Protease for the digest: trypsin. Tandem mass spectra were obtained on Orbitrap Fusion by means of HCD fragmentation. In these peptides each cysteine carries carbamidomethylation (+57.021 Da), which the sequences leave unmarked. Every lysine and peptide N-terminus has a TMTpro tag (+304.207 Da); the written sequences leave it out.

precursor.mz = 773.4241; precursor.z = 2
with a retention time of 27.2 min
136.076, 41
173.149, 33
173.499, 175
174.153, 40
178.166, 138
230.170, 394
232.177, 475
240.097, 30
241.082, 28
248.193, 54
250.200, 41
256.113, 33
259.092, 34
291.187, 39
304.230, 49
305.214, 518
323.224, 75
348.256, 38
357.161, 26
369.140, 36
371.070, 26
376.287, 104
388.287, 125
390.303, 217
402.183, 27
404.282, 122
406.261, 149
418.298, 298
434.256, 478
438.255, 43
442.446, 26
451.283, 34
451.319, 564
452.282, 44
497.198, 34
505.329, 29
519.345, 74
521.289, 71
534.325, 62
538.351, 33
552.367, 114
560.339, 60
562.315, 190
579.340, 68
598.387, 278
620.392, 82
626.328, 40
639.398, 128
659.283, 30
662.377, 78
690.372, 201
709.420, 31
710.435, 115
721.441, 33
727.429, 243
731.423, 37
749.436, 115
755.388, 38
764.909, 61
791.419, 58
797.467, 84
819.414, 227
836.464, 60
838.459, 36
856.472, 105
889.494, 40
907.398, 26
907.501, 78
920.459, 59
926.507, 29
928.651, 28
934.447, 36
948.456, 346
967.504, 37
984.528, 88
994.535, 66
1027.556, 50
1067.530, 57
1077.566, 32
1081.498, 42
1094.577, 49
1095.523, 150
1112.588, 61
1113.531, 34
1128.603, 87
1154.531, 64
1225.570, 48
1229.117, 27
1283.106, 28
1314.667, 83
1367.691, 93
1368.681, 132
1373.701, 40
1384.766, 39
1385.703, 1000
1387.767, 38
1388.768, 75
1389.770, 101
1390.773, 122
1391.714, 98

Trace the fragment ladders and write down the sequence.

The precursor, m/z 773.4241 with charge state 2+, has neutral mass 1544.834 Da.

Start at 19.018 (water plus a proton) and follow the y series from the C-terminus:
y1 451.319: +432.301 = K(+304.21)
y2 598.387: +147.068 = F
y3 727.429: +129.042 = E
y4 856.472: +129.043 = E
y5 984.528: +128.056 = Q
y6 1112.588: +128.060 = Q
Delta mass, final y ion to intact peptide (MH+): 433.25 = E with the terminal +304.21

b ladder, starting at 1.007 for a proton, read from the N-terminus:
b1 434.256: +433.249 = E with the terminal +304.21
b2 562.315: +128.059 = Q
b3 690.372: +128.057 = Q
b4 819.414: +129.042 = E
b5 948.456: +129.042 = E
b6 1095.523: +147.067 = F
The last b ion falls 432.31 short of MH+ minus water, which corresponds to K(+304.21)

Match = EQQEEFK, mass (calc.) = 1544.833 Da.

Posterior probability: 99%
Peak labels: 451.319 (y1), 598.387 (y2), 727.429 (y3), 856.472 (y4), 984.528 (y5), 1112.588 (y6), 434.256 (b1), 562.315 (b2), 690.372 (b3), 819.414 (b4), 948.456 (b5), 1095.523 (b6), 709.420 (y3-H2O), 838.459 (y4-H2O), 967.504 (y5-NH3), 1094.577 (y6-H2O), 406.261 (a1), 534.325 (a2), 662.377 (a3), 791.419 (a4), 920.459 (a5), 1067.530 (a6), 764.909 (precursor-NH3 2+), 305.214 (intact tag)
Further peaks fit a co-eluting peptide: ITTESASTK (2+, m/z 773.45): 519.345 (b2), 552.367 (y2), 620.392 (b3), 639.398 (y3), 710.435 (y4), 749.436 (b4), 797.467 (y5), 836.464 (b5), 907.501 (b6), 926.507 (y6), 994.535 (b7), 1027.556 (y7), 1128.603 (y8)